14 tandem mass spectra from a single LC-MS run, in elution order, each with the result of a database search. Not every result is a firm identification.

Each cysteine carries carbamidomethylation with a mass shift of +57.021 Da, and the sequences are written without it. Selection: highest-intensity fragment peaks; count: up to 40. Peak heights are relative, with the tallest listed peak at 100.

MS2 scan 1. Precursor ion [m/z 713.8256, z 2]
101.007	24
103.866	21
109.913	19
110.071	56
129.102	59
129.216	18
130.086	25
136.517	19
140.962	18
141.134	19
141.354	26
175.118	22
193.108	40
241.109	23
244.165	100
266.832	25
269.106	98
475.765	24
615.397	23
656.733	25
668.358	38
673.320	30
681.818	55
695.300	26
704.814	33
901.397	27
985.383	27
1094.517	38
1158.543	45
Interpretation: HMSQM(+15.99)QPEPTPK (prob. 80%)
Explained peaks:
101.007	24	unknown
103.866	21	unknown
109.913	19	unknown
110.071	56	imm. H
129.102	59	y1-H2O
129.216	18	unknown
130.086	25	y1-NH3
136.517	19	unknown
140.962	18	unknown
141.134	19	unknown
141.354	26	unknown
175.118	22	unknown
193.108	40	unknown
241.109	23	a2
244.165	100	y2
266.832	25	unknown
269.106	98	b2
475.765	24	unknown
615.397	23	unknown
656.733	25	unknown
668.358	38	y6
673.320	30	unknown
681.818	55	unknown
695.300	26	unknown
704.814	33	p-H2O++
901.397	27	unknown
985.383	27	b8
1094.517	38	unknown
1158.543	45	y10

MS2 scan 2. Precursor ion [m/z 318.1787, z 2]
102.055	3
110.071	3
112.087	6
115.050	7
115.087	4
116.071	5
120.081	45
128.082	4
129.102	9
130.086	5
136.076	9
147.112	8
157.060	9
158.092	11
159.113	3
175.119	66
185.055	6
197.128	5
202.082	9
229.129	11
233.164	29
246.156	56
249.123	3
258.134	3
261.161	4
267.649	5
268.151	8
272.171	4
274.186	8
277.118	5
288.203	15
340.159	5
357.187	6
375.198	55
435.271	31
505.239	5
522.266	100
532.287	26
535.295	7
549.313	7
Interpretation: IFGGGGK (prob. 70%)
Explained peaks:
102.055	3	unknown
110.071	3	unknown
112.087	6	unknown
115.050	7	int. GG
115.087	4	unknown
116.071	5	unknown
120.081	45	imm. F
128.082	4	unknown
129.102	9	y1-H2O
130.086	5	y1-NH3
136.076	9	unknown
147.112	8	y1
157.060	9	unknown
158.092	11	unknown
159.113	3	unknown
175.119	66	unknown
185.055	6	unknown
197.128	5	unknown
202.082	9	unknown
229.129	11	unknown
233.164	29	a2
246.156	56	unknown
249.123	3	unknown
258.134	3	unknown
261.161	4	b2
267.649	5	unknown
268.151	8	unknown
272.171	4	unknown
274.186	8	unknown
277.118	5	unknown
288.203	15	unknown
340.159	5	unknown
357.187	6	b4-H2O
375.198	55	b4
435.271	31	unknown
505.239	5	y6-NH3
522.266	100	y6
532.287	26	unknown
535.295	7	unknown
549.313	7	unknown

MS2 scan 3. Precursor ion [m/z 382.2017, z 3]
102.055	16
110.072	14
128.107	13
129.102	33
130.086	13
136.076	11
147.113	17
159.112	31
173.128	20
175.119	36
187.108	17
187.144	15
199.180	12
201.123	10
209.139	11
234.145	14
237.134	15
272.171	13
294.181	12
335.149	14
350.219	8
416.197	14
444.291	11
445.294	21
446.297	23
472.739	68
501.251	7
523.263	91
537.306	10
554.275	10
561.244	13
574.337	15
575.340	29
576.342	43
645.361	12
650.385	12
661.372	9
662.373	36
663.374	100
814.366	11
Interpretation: VTINRPECR (prob. 95%)
Modified residues: only the fixed ones; Precursor error: +1.2 ppm; Explained intensity: 33%; Residues whose order the peaks leave open: N4-R5, P6-E7
Explained peaks:
102.055	16	imm. E
110.072	14	unknown
128.107	13	unknown
129.102	33	unknown
130.086	13	unknown
136.076	11	unknown
147.113	17	unknown
159.112	31	unknown
173.128	20	a2
175.119	36	y1
187.108	17	unknown
187.144	15	unknown
199.180	12	unknown
201.123	10	b2
209.139	11	unknown
234.145	14	unknown
237.134	15	unknown
272.171	13	unknown
294.181	12	unknown
335.149	14	y2
350.219	8	unknown
416.197	14	y6++
444.291	11	unknown
445.294	21	unknown
446.297	23	unknown
472.739	68	y7++
501.251	7	unknown
523.263	91	y8++
537.306	10	unknown
554.275	10	unknown
561.244	13	y4
574.337	15	unknown
575.340	29	unknown
576.342	43	unknown
645.361	12	unknown
650.385	12	unknown
661.372	9	unknown
662.373	36	unknown
663.374	100	unknown
814.366	11	y6-NH3

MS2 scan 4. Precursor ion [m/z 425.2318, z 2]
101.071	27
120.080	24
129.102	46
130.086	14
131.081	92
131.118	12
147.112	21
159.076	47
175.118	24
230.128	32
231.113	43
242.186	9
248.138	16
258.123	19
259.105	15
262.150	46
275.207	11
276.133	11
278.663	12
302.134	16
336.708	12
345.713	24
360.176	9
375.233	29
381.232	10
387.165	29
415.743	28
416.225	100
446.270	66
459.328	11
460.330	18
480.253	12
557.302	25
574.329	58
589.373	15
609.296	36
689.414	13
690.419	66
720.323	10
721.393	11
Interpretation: FGAQLTGR (prob. 40%)
Explained peaks:
101.071	27	imm. Q
120.080	24	imm. F
129.102	46	unknown
130.086	14	unknown
131.081	92	unknown
131.118	12	unknown
147.112	21	unknown
159.076	47	unknown
175.118	24	y1
230.128	32	unknown
231.113	43	unknown
242.186	9	unknown
248.138	16	a3
258.123	19	b3-H2O
259.105	15	unknown
262.150	46	unknown
275.207	11	unknown
276.133	11	b3
278.663	12	y5-H2O++
302.134	16	unknown
336.708	12	unknown
345.713	24	unknown
360.176	9	unknown
375.233	29	unknown
381.232	10	unknown
387.165	29	b4-NH3
415.743	28	unknown
416.225	100	p-H2O++
446.270	66	y4
459.328	11	unknown
460.330	18	unknown
480.253	12	unknown
557.302	25	y5-NH3
574.329	58	y5
589.373	15	unknown
609.296	36	unknown
689.414	13	unknown
690.419	66	unknown
720.323	10	unknown
721.393	11	unknown

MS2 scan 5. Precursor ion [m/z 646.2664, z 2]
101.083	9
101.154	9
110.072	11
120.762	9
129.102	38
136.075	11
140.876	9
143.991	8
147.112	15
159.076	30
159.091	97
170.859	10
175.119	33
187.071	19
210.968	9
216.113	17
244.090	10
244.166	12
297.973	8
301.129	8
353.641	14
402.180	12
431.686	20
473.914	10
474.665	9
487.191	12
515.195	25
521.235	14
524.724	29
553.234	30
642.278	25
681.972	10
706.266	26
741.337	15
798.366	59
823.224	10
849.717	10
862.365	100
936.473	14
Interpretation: DAGWGVM(+15.99)CSHR (prob. 55%)
Explained peaks:
101.083	9	unknown
101.154	9	unknown
110.072	11	imm. H
120.762	9	unknown
129.102	38	unknown
136.075	11	unknown
140.876	9	unknown
143.991	8	unknown
147.112	15	unknown
159.076	30	a2
159.091	97	imm. W
170.859	10	unknown
175.119	33	y1
187.071	19	b2
210.968	9	unknown
216.113	17	unknown
244.090	10	b3
244.166	12	unknown
297.973	8	unknown
301.129	8	int. GWG
353.641	14	y5++
402.180	12	unknown
431.686	20	y7++
473.914	10	unknown
474.665	9	unknown
487.191	12	b5
515.195	25	unknown
521.235	14	y9-CH4SO++
524.724	29	y8++
553.234	30	y9++
642.278	25	y5-CH4SO
681.972	10	unknown
706.266	26	y5
741.337	15	unknown
798.366	59	y7-CH4SO
823.224	10	unknown
849.717	10	unknown
862.365	100	y7
936.473	14	unknown

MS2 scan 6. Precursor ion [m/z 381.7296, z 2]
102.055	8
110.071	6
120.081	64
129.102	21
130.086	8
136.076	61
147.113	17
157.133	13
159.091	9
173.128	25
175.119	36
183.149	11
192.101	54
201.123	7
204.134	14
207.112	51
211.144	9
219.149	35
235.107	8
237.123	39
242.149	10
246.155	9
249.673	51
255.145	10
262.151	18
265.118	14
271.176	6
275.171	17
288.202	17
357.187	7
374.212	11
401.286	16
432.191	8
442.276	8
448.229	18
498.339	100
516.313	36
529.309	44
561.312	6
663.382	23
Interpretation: VFGALAGK (prob. 90%)
Modified residues: none; Precursor error: +1.4 ppm; Explained intensity: 26%; Residues whose order the peaks leave open: G3-L5
Explained peaks:
102.055	8	unknown
110.071	6	unknown
120.081	64	imm. F
129.102	21	y1-H2O
130.086	8	y1-NH3
136.076	61	unknown
147.113	17	y1
157.133	13	unknown
159.091	9	unknown
173.128	25	unknown
175.119	36	unknown
183.149	11	unknown
192.101	54	unknown
201.123	7	unknown
204.134	14	y2
207.112	51	unknown
211.144	9	unknown
219.149	35	a2
235.107	8	unknown
237.123	39	unknown
242.149	10	int. GAL
246.155	9	unknown
249.673	51	unknown
255.145	10	unknown
262.151	18	unknown
265.118	14	unknown
271.176	6	unknown
275.171	17	y3
288.202	17	unknown
357.187	7	unknown
374.212	11	unknown
401.286	16	unknown
432.191	8	unknown
442.276	8	unknown
448.229	18	unknown
498.339	100	unknown
516.313	36	y6
529.309	44	unknown
561.312	6	unknown
663.382	23	y7

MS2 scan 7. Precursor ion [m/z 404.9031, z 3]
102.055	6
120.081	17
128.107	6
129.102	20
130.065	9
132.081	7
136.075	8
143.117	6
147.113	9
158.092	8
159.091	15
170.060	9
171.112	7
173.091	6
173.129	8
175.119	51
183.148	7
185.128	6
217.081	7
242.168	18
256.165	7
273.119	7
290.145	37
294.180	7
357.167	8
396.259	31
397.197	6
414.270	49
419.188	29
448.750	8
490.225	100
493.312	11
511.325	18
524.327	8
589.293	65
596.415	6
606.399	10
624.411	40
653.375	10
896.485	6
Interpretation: M(+15.99)AVLASIPGLPK (prob. 40%)
Explained peaks:
102.055	6	unknown
120.081	17	unknown
128.107	6	unknown
129.102	20	y1-H2O
130.065	9	unknown
132.081	7	unknown
136.075	8	unknown
143.117	6	unknown
147.113	9	y1
158.092	8	unknown
159.091	15	unknown
170.060	9	unknown
171.112	7	unknown
173.091	6	unknown
173.129	8	unknown
175.119	51	unknown
183.148	7	unknown
185.128	6	unknown
217.081	7	unknown
242.168	18	unknown
256.165	7	y5++
273.119	7	unknown
290.145	37	unknown
294.180	7	unknown
357.167	8	unknown
396.259	31	y4-H2O
397.197	6	unknown
414.270	49	y4
419.188	29	unknown
448.750	8	unknown
490.225	100	unknown
493.312	11	unknown
511.325	18	y5
524.327	8	y11-H2O++
589.293	65	unknown
596.415	6	unknown
606.399	10	unknown
624.411	40	y6
653.375	10	unknown
896.485	6	unknown

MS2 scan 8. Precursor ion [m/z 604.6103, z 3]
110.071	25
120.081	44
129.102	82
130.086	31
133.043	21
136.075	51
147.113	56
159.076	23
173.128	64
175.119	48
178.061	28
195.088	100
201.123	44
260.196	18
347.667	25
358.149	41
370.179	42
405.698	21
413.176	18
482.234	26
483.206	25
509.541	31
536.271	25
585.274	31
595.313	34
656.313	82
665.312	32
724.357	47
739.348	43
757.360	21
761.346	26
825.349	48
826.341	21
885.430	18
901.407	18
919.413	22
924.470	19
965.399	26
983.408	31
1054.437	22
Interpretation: unknown

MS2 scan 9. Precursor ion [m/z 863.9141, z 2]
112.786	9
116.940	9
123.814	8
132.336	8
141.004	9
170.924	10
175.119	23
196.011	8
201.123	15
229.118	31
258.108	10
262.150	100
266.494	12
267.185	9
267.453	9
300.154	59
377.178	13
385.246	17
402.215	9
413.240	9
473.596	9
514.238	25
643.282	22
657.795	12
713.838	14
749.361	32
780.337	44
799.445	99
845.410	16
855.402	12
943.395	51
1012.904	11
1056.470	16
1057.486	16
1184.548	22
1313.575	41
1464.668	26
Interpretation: not identified

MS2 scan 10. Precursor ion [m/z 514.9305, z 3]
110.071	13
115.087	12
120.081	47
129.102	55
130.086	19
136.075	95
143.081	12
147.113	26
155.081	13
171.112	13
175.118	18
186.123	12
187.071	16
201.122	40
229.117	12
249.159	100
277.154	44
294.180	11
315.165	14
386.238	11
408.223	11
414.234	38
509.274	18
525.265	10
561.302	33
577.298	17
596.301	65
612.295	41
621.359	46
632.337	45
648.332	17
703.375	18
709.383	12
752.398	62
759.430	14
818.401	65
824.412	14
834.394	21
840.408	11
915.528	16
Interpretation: GPQKPGQM(+15.99)ASPGLMK (prob. 50%); alternatively GPQKPGQMASPGLM(+15.99)K (prob. 35%)
Explained peaks (top candidate):
110.071	13	unknown
115.087	12	unknown
120.081	47	unknown
129.102	55	y1-H2O
130.086	19	y1-NH3
136.075	95	unknown
143.081	12	unknown
147.113	26	y1
155.081	13	b2
171.112	13	unknown
175.118	18	unknown
186.123	12	unknown
187.071	16	unknown
201.122	40	unknown
229.117	12	unknown
249.159	100	unknown
277.154	44	unknown
294.180	11	unknown
315.165	14	unknown
386.238	11	unknown
408.223	11	unknown
414.234	38	unknown
509.274	18	unknown
525.265	10	unknown
561.302	33	unknown
577.298	17	unknown
596.301	65	unknown
612.295	41	unknown
621.359	46	unknown
632.337	45	y6
648.332	17	unknown
703.375	18	y7
709.383	12	unknown
752.398	62	unknown
759.430	14	unknown
818.401	65	unknown
824.412	14	unknown
834.394	21	unknown
840.408	11	b8
915.528	16	unknown

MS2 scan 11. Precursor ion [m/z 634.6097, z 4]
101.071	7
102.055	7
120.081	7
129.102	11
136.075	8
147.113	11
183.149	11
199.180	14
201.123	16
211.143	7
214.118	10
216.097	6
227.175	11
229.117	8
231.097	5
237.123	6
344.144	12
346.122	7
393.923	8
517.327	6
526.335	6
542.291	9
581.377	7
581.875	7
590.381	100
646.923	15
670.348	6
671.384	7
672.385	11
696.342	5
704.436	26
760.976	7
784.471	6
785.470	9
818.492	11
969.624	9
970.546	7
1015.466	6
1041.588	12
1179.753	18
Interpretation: unassigned

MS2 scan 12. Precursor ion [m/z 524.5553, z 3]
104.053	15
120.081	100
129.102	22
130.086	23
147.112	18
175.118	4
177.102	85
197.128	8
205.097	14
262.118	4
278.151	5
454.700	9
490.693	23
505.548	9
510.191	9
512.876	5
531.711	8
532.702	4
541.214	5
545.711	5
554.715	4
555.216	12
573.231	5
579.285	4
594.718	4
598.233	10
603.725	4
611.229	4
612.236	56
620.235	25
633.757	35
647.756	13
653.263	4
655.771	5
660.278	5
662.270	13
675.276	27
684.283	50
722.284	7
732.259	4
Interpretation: unidentified

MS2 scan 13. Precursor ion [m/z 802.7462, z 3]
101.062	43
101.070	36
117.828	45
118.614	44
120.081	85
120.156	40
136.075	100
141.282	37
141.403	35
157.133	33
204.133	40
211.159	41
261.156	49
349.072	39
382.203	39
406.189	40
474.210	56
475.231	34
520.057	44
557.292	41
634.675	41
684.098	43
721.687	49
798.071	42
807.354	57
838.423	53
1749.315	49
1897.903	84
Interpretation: unknown

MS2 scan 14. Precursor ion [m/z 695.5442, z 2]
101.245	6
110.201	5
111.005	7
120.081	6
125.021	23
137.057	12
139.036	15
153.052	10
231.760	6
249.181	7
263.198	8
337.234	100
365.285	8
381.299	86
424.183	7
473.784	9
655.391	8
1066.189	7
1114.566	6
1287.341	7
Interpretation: unassigned

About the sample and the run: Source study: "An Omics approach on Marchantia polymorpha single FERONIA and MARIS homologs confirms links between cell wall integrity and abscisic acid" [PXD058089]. This sample is of Marchantia polymorpha origin. Experimental condition: run type: fraction series; material: thallus with rhizoids; pooled conditions: Tak-1, Tak-2, Mpfer-1, Mpmri-1; extract: strong cation exchange fractionation; fraction: SCX fraction 8. Proteolysis: trypsin. The mass spectrometer used was Q Exactive Plus, with HCD as the fragmentation method.